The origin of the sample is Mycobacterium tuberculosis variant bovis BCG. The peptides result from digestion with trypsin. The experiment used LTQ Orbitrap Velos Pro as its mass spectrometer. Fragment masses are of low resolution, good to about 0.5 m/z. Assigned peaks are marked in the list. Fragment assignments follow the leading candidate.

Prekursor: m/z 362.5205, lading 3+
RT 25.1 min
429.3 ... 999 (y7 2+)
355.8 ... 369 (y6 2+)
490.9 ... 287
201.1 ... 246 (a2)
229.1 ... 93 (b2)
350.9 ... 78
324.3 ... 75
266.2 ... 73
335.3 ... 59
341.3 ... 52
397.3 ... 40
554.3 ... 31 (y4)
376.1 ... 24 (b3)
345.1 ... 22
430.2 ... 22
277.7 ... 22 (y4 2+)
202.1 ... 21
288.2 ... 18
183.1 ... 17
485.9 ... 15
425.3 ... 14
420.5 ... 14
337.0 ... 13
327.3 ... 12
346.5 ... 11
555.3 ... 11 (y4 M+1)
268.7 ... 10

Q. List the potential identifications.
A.
* DLM[+15.9949]GVEHLR (confident, 99%)